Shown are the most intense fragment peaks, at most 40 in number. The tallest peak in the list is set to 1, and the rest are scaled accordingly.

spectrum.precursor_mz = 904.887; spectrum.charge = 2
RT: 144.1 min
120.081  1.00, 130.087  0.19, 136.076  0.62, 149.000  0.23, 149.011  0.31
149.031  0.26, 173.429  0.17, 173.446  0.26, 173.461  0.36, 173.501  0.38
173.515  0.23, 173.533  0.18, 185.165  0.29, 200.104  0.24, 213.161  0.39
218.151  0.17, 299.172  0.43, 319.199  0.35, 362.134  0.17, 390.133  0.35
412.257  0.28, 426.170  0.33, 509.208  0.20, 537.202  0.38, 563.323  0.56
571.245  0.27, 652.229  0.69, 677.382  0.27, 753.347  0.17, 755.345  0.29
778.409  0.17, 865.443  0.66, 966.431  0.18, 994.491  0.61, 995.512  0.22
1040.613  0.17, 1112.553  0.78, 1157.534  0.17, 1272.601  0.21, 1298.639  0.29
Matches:
  [-17.0265]-QDYFDYESTNPFTAK 0.99
Calculated monoisotopic mass: 1807.7577 Da; Bond coverage: 9 of 14; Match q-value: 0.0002; Source protein: Rab11 family-interacting protein 2 (RAB11FIP2, Q7L804); Residues: 397-411; Taxon: Homo sapiens; Observed mass: 1807.759 Da
Marked peaks: y2 at 218.151 | y3 at 319.199 | y5 at 563.323 | y7 at 778.409 | y8 at 865.443 | y9 at 994.491 | b3 at 390.133 | b4 at 537.202 | b5 at 652.229 | y1-NH3 at 130.087 | a3 at 362.134 | a4 at 509.208 | int(DYF) at 426.170 | imm(F) at 120.081 | imm(Y) at 136.076

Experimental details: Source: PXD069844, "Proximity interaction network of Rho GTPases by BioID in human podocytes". Species sampled: Homo sapiens. Doxycycline-induced BirA-Rho GTPase, 50 uM biotin 16 h, RIPA lysis, streptavidin pulldown, gel stacking band, trypsin digestion, nanoLC 3 h gradient, Orbitrap Fusion HCD, Mascot search. Proteolytic enzyme: trypsin. MS/MS acquired on Orbitrap Fusion.